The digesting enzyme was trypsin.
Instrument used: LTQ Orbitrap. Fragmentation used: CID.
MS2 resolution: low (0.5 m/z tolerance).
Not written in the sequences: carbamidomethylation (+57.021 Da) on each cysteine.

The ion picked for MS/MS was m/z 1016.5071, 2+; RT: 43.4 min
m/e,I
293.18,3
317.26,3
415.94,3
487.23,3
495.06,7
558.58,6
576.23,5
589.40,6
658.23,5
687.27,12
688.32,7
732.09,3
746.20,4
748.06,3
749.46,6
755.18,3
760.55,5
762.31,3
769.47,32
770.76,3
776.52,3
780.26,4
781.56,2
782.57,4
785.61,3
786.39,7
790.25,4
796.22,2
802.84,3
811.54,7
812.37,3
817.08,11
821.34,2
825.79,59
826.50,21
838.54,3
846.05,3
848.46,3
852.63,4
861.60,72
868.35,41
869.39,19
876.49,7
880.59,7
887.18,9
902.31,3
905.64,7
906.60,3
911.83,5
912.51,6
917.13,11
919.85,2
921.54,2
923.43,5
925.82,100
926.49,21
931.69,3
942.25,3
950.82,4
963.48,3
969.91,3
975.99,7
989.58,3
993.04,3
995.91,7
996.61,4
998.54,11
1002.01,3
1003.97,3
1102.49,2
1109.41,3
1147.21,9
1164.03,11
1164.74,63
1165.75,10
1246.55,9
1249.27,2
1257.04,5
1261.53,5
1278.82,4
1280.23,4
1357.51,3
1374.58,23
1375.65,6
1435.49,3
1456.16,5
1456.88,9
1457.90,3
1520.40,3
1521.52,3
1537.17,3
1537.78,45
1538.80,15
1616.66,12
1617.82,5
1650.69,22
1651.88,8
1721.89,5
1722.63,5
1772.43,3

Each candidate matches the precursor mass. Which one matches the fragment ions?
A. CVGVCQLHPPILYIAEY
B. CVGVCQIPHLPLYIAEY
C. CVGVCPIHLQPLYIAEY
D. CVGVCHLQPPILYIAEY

Selected: C, CVGVCPIHLQPLYIAEY. Count of matched b and y ions: 20 for A, 22 for B, 26 for C and 20 for D.

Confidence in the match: 99%
Assigned peaks: 495.06 y4+; 576.23 b5+; 658.23 y5+; 769.47 b13++; 786.39 b7+; 817.08 b14-H2O++; 825.79 b14++; 861.60 b15++; 868.35 y7+; 869.39 y7+ isotope; 887.18 y15++; 923.43 b8+; 925.82 b16++; 1109.41 y9+; 1164.74 b10+; 1165.75 b10+ isotope; 1246.55 y10+; 1261.53 b11+; 1357.51 b12-NH3+; 1374.58 b12+; 1375.65 b12+ isotope; 1456.88 y12+; 1457.90 y12+ isotope; 1537.78 b13+; 1538.80 b13+ isotope; 1616.66 y13+; 1617.82 y13+ isotope; 1650.69 b14+; 1651.88 b14+ isotope; 1721.89 b15+